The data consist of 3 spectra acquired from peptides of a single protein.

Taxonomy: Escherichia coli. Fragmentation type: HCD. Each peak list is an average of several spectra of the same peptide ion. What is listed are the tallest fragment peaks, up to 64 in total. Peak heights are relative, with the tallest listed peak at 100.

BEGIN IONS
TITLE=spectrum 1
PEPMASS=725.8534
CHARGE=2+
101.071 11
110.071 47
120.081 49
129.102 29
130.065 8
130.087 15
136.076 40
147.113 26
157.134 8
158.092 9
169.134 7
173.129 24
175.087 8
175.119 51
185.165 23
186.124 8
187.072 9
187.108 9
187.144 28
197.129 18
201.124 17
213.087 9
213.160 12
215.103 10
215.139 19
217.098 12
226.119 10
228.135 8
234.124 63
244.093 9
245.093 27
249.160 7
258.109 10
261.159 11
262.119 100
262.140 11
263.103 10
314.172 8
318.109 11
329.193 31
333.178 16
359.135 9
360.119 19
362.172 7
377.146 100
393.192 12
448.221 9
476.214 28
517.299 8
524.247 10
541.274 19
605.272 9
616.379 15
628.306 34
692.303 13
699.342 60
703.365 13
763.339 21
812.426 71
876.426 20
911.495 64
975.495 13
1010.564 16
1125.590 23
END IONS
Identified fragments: 175.119 y(1), 393.192 y(3), 605.272 y(5), 692.303 y(6), 763.339 y(7), 876.426 y(8), 975.495 y(9), 262.119 b(2), 377.146 b(3), 476.214 b(4), 158.092 y(1)-NH3, 329.193 y(3)-CH4SO, 541.274 y(5)-CH4SO, 628.306 y(6)-CH4SO, 699.342 y(7)-CH4SO, 812.426 y(8)-CH4SO, 911.495 y(9)-CH4SO, 1010.564 y(10)-CH4SO, 1125.590 y(11)-CH4SO, 245.093 b(2)-NH3, 359.135 b(3)-H2O, 360.119 b(3)-NH3, 234.124 a(2), 448.221 a(4), 314.172 internal DVV, 362.172 internal FDV, 120.081 imm F
Proposed peptide: NFDVVIASPDAM(ox)R
Match confidence: 0.99

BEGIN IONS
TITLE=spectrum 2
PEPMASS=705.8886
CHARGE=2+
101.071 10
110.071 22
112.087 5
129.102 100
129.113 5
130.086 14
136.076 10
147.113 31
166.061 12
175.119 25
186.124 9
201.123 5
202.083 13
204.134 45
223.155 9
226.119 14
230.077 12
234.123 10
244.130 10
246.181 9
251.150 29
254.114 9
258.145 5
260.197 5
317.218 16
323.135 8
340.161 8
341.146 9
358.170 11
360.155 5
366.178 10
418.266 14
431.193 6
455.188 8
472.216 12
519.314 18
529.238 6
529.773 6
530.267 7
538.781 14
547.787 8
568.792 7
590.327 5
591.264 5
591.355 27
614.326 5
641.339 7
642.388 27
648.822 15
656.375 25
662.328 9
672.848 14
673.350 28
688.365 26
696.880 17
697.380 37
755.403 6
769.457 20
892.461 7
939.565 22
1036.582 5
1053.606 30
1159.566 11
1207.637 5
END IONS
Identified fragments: 147.113 y(1), 204.134 y(2), 317.218 y(3), 418.266 y(4), 519.314 y(5), 656.375 y(6), 769.457 y(7), 939.565 y(9), 1053.606 y(10), 591.355 y(11) 2+, 230.077 b(2), 358.170 b(3), 472.216 b(4), 529.238 b(5), 755.403 b(7), 892.461 b(8), 547.787 b(10) 2+, 1207.637 b(11), 129.102 y(1)-H2O, 130.086 y(1)-NH3, 186.124 y(2)-H2O, 1036.582 y(10)-NH3, 340.161 b(3)-H2O, 341.146 b(3)-NH3, 455.188 b(4)-NH3, 538.781 b(10)-H2O 2+, 202.083 a(2), 696.880 precursor-H2O 2+, 697.380 precursor-NH3 2+, 223.155 internal IH-CO, 244.130 internal DK, 251.150 internal IH, 110.071 imm H
Proposed peptide: NDKNGIIHTTIGK
Match confidence: 0.99

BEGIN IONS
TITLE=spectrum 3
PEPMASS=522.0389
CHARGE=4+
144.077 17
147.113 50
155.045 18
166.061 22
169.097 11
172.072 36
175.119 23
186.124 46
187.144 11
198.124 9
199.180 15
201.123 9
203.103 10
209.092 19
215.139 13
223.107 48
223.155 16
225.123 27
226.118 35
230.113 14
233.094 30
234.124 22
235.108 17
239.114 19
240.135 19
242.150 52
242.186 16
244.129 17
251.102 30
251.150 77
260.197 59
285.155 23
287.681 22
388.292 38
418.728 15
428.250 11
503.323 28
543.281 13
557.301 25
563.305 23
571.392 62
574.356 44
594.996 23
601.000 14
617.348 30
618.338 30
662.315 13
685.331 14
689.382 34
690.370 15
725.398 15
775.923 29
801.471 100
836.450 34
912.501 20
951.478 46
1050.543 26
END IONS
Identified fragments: 147.113 y(1), 260.197 y(2), 388.292 y(3), 503.323 y(4), 574.356 y(5), 287.681 y(5) 2+, 689.382 y(6), 836.450 y(7), 418.728 y(7) 2+, 951.478 y(8), 1050.543 y(9), 618.338 y(11) 2+, 725.398 y(13) 2+, 775.923 y(14) 2+, 563.305 y(15) 3+, 601.000 y(16) 3+, 172.072 b(2), 285.155 b(3), 242.186 y(2)-H2O, 155.045 b(2)-NH3, 690.370 b(13)-NH3 2+, 144.077 a(2), 428.250 internal ADKL
Proposed peptide: NGIIHTTIGKVDFDADKLK
Match confidence: 0.99

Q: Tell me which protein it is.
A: Large ribosomal subunit protein uL1 (rplA, P0A7L0).

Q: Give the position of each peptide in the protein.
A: NFDVVIASPDAMR (110-122), NDKNGIIHTTIGK (165-177), NGIIHTTIGKVDFDADKLK (168-186).

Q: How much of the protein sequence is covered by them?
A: They account for 35 of the protein's 234 residues (15%).